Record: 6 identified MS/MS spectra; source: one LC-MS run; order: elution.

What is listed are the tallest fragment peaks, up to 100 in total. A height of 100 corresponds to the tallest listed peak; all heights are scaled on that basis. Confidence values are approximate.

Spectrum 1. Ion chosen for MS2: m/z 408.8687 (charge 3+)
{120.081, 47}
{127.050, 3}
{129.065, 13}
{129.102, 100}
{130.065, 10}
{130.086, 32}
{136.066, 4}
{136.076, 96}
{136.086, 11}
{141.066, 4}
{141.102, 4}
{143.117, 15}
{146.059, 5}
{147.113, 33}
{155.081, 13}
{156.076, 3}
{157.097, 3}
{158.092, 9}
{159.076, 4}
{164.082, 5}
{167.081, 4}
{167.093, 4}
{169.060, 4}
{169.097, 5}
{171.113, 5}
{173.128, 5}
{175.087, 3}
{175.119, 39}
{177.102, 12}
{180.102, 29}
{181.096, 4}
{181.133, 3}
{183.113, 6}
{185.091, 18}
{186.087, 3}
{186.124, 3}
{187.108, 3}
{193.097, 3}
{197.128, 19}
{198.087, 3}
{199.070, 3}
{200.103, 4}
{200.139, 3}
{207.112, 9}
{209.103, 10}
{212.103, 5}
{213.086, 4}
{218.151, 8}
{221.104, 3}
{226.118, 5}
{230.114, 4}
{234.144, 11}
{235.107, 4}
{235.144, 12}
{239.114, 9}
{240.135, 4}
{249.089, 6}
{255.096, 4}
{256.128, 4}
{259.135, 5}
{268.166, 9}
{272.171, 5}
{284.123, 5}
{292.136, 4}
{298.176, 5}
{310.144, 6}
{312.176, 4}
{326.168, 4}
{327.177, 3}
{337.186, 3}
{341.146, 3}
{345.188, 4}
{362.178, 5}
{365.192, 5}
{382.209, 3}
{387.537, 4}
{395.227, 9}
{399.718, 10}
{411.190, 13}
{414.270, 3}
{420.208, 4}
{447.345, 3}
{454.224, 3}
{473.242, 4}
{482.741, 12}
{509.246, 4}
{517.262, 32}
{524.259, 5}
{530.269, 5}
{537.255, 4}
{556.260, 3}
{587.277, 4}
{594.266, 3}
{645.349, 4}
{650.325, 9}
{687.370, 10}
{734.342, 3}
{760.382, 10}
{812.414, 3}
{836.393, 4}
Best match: LM[Oxidation]GFDKPGESK 0.99
Formula: C53H85N13O18S
Calculated mass: 1223.5856 Da
Neutral mass: 1223.584 Da
Explained peaks:
- immonium F, 120.081
- y(1)-H2O, 129.102
- y(1)-NH3, 130.086
- y(1), 147.113
- b(2)-CH4SO, 197.128
- y(2), 234.144
- y(5)++, 259.135
- PGE internal, 284.123
- precursor-CH4SO+++, 387.537
- y(4), 420.208
- y(8)++, 454.224
- y(9)++, 482.741
- y(5), 517.262
- y(10)-CH4SO++, 524.259
- y(10)++, 556.260
- y(6), 645.349
- y(7), 760.382

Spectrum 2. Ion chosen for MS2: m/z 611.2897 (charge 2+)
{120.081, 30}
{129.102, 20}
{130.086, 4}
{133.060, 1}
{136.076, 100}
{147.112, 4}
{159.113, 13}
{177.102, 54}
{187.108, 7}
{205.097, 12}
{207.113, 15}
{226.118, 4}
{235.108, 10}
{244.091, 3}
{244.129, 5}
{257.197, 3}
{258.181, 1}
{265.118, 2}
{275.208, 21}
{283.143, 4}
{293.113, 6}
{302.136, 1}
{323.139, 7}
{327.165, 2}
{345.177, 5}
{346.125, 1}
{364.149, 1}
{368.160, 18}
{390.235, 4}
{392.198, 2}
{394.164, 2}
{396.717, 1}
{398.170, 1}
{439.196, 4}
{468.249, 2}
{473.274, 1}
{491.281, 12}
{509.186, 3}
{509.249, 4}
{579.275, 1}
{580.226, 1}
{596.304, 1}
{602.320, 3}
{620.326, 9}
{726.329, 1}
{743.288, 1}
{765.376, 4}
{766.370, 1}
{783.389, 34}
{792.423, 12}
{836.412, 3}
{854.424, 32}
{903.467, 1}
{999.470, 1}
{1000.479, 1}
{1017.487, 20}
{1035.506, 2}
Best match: GFYAYETDKK 0.99
Formula: C57H80N12O18
Calculated mass: 1220.5714 Da
Neutral mass: 1220.565 Da
Explained peaks:
- immonium F, 120.081
- y(1)-H2O, 129.102
- y(1)-NH3, 130.086
- immonium Y, 136.076
- y(1), 147.112
- a(2), 177.102
- b(2), 205.097
- YA-CO internal, 207.113
- YA internal, 235.108
- DK internal, 244.129
- y(2)-H2O, 257.197
- y(2)-NH3, 258.181
- YE-CO internal, 265.118
- y(2), 275.208
- YE internal, 293.113
- TDK-H2O internal, 327.165
- TDK internal, 345.177
- ETD internal, 346.125
- AYE internal, 364.149
- b(3), 368.160
- y(3), 390.235
- y(6)++, 392.198
- YET internal, 394.164
- YAY internal, 398.170
- b(4), 439.196
- y(4)-H2O, 473.274
- y(4), 491.281
- YETD internal, 509.186
- y(8)++, 509.249
- y(5)-H2O, 602.320
- y(5), 620.326
- y(6)-H2O, 765.376
- y(6)-NH3, 766.370
- y(6), 783.389
- y(7)-H2O, 836.412
- y(7), 854.424
- y(8)-H2O, 999.470
- y(8)-H2O isotope, 1000.479
- y(8), 1017.487

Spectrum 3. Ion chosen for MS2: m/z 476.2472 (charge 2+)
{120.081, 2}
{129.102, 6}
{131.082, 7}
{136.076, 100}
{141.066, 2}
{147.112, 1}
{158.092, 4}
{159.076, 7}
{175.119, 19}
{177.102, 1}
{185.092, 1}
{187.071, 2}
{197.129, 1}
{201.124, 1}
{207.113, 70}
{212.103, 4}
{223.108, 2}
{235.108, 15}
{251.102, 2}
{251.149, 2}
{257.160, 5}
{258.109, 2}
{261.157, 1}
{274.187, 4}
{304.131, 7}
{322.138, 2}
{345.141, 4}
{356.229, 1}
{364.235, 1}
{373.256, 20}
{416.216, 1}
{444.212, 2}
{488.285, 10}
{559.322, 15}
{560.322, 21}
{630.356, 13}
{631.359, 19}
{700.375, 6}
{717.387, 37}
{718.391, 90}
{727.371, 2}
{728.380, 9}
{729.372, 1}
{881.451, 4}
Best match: AYSAADVVR 0.99
Formula: C41H66N12O14
Calculated mass: 950.4821 Da
Neutral mass: 950.480 Da
Explained peaks:
- SA-CO internal, 131.082
- immonium Y, 136.076
- SA-H2O internal, 141.066
- y(1)-NH3, 158.092
- SA internal, 159.076
- y(1), 175.119
- AD internal, 187.071
- a(2), 207.113
- YS-CO internal, 223.108
- b(2), 235.108
- YS internal, 251.102
- y(2)-NH3, 257.160
- AAD internal, 258.109
- y(2), 274.187
- b(3)-H2O, 304.131
- b(3), 322.138
- SAAD internal, 345.141
- y(3)-NH3, 356.229
- y(3), 373.256
- y(4), 488.285
- y(5), 559.322
- y(6), 630.356
- y(7), 717.387

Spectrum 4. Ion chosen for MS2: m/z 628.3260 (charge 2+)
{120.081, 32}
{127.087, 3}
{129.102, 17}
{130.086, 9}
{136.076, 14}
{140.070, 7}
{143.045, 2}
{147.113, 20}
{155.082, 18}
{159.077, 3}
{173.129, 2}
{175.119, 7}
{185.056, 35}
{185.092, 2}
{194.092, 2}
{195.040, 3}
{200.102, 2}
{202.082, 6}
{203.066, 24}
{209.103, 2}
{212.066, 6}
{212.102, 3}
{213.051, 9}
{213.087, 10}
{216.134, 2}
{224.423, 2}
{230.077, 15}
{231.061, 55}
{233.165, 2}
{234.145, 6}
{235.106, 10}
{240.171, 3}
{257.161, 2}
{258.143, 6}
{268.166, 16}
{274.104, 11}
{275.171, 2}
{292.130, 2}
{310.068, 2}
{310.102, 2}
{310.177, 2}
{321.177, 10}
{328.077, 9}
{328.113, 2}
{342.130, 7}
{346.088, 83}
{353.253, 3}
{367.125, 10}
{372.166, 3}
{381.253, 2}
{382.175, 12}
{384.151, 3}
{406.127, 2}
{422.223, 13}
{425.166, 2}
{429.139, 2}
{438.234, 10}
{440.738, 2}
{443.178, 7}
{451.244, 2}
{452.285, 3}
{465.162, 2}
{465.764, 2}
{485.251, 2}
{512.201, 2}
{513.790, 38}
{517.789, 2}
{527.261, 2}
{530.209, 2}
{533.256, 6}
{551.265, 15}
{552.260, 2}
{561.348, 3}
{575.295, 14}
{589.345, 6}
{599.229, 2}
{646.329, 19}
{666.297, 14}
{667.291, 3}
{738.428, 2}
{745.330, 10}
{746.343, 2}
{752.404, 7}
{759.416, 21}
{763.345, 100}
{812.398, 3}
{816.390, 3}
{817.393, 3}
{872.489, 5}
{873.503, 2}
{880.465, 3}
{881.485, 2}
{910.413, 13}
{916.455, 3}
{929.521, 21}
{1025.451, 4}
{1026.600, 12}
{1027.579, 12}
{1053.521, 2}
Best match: DNPGLLAHYQK 0.99
Formula: C56H86N16O17
Calculated mass: 1254.6357 Da
Neutral mass: 1254.637 Da
Explained peaks:
- y(1)-H2O, 129.102
- y(1)-NH3, 130.086
- immonium Y, 136.076
- y(1), 147.113
- a(2), 202.082
- b(2)-H2O, 212.066
- b(2)-NH3, 213.051
- b(2), 230.077
- y(2)-H2O, 257.161
- y(2)-NH3, 258.143
- PGL internal, 268.166
- y(2), 275.171
- b(3)-NH3, 310.102
- b(4)-NH3, 367.125
- AHY internal, 372.166
- b(4), 384.151
- y(3), 438.234
- PGLLA internal, 452.285
- LAHY internal, 485.251
- y(9)++, 513.790
- y(4), 575.295
- PGLLAH internal, 589.345
- y(5), 646.329
- y(6), 759.416
- y(8), 929.521

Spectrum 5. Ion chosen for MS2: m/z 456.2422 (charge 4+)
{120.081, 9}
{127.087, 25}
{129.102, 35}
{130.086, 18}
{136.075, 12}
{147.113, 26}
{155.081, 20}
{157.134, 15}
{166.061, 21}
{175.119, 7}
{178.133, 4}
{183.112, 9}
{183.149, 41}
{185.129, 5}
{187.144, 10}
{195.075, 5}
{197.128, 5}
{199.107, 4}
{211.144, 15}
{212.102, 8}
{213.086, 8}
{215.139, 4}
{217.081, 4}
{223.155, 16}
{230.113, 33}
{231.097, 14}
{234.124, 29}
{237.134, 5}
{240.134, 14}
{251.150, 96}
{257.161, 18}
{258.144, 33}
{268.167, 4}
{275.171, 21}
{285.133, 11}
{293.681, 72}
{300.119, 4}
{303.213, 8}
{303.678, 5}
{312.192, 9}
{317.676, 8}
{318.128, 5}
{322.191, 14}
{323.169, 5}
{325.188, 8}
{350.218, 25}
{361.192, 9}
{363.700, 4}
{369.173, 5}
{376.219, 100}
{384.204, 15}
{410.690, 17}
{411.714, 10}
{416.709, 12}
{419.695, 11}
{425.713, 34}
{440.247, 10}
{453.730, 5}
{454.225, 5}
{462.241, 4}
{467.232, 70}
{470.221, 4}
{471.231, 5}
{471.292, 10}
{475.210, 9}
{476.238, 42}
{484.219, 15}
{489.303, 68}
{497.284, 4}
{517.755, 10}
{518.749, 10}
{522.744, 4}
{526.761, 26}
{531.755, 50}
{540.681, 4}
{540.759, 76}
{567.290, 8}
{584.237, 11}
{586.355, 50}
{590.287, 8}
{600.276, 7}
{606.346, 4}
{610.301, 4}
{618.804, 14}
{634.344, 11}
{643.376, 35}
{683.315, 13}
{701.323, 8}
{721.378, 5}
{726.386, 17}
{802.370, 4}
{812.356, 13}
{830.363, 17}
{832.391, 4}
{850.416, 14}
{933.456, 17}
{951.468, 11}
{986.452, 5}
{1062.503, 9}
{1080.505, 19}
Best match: LHVFHSETEVGPITQK 0.99
Formula: C82H128N22O25
Calculated mass: 1820.9421 Da
Neutral mass: 1820.940 Da
Explained peaks:
- immonium F, 120.081
- GP-CO internal, 127.087
- y(1)-H2O, 129.102
- y(1)-NH3, 130.086
- y(1), 147.113
- GP internal, 155.081
- PI-CO internal, 183.149
- IT-CO internal, 187.144
- IT-H2O internal, 197.128
- PI internal, 211.144
- TQ-H2O internal, 212.102
- ET-H2O internal, 213.086
- IT internal, 215.139
- SE internal, 217.081
- a(2), 223.155
- TQ internal, 230.113
- ET internal, 231.097
- HV internal, 237.134
- b(2), 251.150
- y(2)-H2O, 257.161
- y(2)-NH3, 258.144
- GPI internal, 268.167
- y(2), 275.171
- FH internal, 285.133
- y(5)++, 293.681
- SET-H2O internal, 300.119
- PIT internal, 312.192
- b(5)++, 317.676
- SET internal, 318.128
- y(6)++, 322.191
- b(3), 350.218
- b(6)++, 361.192
- y(3), 376.219
- HVF internal, 384.204
- b(7)-H2O++, 416.709
- b(7)++, 425.713
- PITQ internal, 440.247
- b(8)-H2O++, 467.232
- VFHS internal, 471.231
- y(4)-H2O, 471.292
- b(8)++, 476.238
- y(4), 489.303
- b(4), 497.284
- b(9)-H2O++, 531.755
- b(9)++, 540.759
- y(5), 586.355
- b(10)++, 590.287
- a(5), 606.346
- b(11)++, 618.804
- b(5), 634.344
- y(6), 643.376
- b(6), 721.378
- b(7), 850.416
- b(8)-H2O, 933.456
- b(8), 951.468
- b(9)-H2O, 1062.503
- b(9), 1080.505

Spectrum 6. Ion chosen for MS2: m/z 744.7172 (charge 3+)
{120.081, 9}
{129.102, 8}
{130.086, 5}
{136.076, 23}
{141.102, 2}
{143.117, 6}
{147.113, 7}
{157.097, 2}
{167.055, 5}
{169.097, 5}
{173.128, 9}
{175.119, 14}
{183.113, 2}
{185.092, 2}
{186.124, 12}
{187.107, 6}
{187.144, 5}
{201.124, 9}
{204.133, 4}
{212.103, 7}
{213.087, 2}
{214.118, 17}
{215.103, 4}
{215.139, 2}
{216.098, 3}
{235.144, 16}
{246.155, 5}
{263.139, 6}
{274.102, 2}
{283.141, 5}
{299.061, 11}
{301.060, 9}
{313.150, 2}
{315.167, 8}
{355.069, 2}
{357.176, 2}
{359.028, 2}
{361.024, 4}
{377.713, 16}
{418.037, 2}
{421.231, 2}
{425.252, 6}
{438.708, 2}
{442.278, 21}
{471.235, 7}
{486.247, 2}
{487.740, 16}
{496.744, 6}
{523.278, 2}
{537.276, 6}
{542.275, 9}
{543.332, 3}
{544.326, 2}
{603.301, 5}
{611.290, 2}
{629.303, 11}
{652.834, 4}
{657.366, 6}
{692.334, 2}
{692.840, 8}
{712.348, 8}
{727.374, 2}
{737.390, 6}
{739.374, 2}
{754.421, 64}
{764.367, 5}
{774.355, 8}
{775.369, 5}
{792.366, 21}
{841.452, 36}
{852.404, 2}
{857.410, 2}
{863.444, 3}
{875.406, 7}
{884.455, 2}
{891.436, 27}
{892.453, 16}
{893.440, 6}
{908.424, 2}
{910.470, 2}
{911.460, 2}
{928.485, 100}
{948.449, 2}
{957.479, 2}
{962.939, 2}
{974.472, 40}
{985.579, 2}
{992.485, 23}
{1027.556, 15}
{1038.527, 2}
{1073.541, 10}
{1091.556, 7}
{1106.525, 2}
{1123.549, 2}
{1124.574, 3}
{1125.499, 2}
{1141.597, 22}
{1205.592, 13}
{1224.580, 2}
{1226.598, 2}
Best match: VYAHASYVTVNVSSPNTPGLR 0.99
Formula: C99H154N28O31
Calculated mass: 2231.1335 Da
Neutral mass: 2231.130 Da
Explained peaks:
- immonium Y, 136.076
- SP-CO internal, 157.097
- VS-H2O internal, 169.097
- VT-CO internal, 173.128
- y(1), 175.119
- VT-H2O internal, 183.113
- SP internal, 185.092
- VN-CO internal, 186.124
- VS internal, 187.107
- VT internal, 201.124
- PN internal, 212.103
- VN internal, 214.118
- NT internal, 216.098
- a(2), 235.144
- b(2), 263.139
- PNT internal, 313.150
- TVN internal, 315.167
- y(7)++, 377.713
- y(8)++, 421.231
- y(4)-NH3, 425.252
- y(4), 442.278
- b(4), 471.235
- b(9)-H2O++, 487.740
- b(9)++, 496.744
- b(10)-H2O++, 537.276
- b(5), 542.275
- y(5), 543.332
- b(11)++, 603.301
- b(6)-H2O, 611.290
- b(6), 629.303
- b(12)++, 652.834
- y(6), 657.366
- y(7)-NH3, 737.390
- y(7), 754.421
- a(7), 764.367
- b(7)-H2O, 774.355
- b(7), 792.366
- y(8), 841.452
- a(8), 863.444
- b(8), 891.436
- y(9)-H2O, 910.470
- y(9)-NH3, 911.460
- y(9), 928.485
- b(9)-H2O, 974.472
- b(9), 992.485
- y(10), 1027.556
- b(10)-H2O, 1073.541
- b(10), 1091.556
- y(11)-NH3, 1124.574
- y(11), 1141.597
- b(11), 1205.592

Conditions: Proteolytic enzyme: trypsin. Instrument and fragmentation method: Q Exactive Plus, HCD.